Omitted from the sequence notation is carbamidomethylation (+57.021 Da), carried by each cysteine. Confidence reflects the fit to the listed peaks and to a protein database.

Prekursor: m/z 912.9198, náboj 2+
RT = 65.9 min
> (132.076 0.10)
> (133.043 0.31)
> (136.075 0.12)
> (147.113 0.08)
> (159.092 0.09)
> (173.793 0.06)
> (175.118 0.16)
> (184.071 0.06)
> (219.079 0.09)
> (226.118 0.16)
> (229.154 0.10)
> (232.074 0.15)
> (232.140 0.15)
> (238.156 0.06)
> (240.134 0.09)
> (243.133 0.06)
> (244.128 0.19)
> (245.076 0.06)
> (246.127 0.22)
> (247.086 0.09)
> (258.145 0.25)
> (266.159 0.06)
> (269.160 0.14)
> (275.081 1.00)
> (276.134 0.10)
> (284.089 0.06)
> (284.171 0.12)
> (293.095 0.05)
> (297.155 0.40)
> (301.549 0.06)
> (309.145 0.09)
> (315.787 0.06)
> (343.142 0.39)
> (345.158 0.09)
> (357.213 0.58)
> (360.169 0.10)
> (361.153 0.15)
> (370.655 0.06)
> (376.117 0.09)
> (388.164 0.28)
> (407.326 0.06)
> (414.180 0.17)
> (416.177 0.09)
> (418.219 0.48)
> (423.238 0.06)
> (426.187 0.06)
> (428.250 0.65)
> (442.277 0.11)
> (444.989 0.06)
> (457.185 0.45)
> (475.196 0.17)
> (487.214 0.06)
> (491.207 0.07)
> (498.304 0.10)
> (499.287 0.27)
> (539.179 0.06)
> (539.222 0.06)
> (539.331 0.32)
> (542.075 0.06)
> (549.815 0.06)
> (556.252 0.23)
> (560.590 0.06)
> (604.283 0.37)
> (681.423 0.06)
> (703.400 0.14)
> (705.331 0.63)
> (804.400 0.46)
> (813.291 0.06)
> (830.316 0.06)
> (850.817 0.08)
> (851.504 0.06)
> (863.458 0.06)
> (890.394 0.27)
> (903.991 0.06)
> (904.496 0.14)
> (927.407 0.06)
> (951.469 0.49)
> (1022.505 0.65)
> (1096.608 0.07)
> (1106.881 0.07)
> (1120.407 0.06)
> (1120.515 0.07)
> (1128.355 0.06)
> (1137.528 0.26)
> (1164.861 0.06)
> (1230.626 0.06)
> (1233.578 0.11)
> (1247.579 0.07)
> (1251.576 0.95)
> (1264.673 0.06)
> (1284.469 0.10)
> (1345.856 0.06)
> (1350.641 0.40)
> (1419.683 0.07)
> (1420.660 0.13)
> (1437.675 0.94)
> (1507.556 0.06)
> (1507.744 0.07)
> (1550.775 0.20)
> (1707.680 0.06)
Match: (carb)-ACLSVNDAFVTGEWGR
Estimated confidence: 99%
Modifications: carbamylation on the N-terminus
Elemental formula: C78H117N23O26S
Monoisotopic mass: 1823.8261 Da
Mass error: -0.6 ppm
Protein match: Peroxiredoxin-5, mitochondrial (PRDX5, P30044)
Neutral mass: 1823.825 Da
Order not shown by the fragments: A1-C2, G12-E13
Explained peaks: 175.118 (y1) | 232.140 (y2) | 418.219 (y3) | 604.283 (y5) | 705.331 (y6) | 804.400 (y7) | 951.469 (y8) | 1022.505 (y9) | 1137.528 (y10) | 1251.576 (y11) | 1350.641 (y12) | 1437.675 (y13) | 275.081 (b2) | 388.164 (b3) | 475.196 (b4) | 1120.515 (b10) | 1420.660 (y13-NH3) | 457.185 (b4-H2O) | 556.252 (b5-H2O) | 247.086 (a2) | 360.169 (a3) | 240.134 (int VTG-H2O) | 258.145 (int VTG) | 343.142 (int CLS-H2O) | 361.153 (int CLS) | 416.177 (int SVND) | 133.043 (imm. C(cam)) | 159.092 (imm. W)

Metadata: The sample is from Homo sapiens. Sample details: clinical group: histologically normal; time: adult; material: monocytes; extract: basic reversed-phase peptide fractionation; method: basic reversed-phase fractionation, LTQ Orbitrap Elite; fraction: 15. Fragmentation used: HCD.